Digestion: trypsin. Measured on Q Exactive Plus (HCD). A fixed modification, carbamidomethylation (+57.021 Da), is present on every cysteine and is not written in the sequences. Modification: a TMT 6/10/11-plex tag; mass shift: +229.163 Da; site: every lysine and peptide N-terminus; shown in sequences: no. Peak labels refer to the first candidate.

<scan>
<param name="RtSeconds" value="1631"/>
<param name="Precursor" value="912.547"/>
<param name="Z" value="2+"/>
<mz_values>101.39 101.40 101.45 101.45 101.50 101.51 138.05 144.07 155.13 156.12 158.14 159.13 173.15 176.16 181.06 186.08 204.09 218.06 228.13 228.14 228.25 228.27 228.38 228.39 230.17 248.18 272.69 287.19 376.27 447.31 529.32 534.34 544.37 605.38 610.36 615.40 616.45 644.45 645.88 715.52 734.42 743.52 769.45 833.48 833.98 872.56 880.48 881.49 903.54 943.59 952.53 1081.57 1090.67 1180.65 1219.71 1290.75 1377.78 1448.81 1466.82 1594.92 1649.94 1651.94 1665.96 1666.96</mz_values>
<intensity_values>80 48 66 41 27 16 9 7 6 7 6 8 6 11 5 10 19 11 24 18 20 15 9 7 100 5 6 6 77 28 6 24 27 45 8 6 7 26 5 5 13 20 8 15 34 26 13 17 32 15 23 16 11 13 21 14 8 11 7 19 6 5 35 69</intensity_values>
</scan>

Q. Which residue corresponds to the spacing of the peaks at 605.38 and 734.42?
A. A gap of 129.04 fits glutamate (E), residue mass 129.04.

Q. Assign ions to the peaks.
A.
mz,ion
376.27,y1 +K
447.31,y2 +A
534.34,y3 +S
605.38,y4 +A
734.42,y5 +E
881.49,y6 +F
952.53,y7 +A
1081.57,y8 +E
1180.65,y9 +V
769.45,y10^2 +K
287.19,b1 +G
644.45,b2 +K
743.52,b3 +V
872.56,b4 +E
943.59,b5 +A
1090.67,b6 +F
1219.71,b7 +E
610.36,b7^2
1290.75,b8 +A
645.88,b8^2
1377.78,b9 +S
1448.81,b10 +A
616.45,a2
715.52,a3
903.54,precursor-H2O^2
230.17,cleaved tag

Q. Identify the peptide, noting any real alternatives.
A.
#1 GKVEAFEASAK (prob. 0.99)

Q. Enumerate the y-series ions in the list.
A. y1, y2, y3, y4, y5, y6, y7, y8, y9 and y10.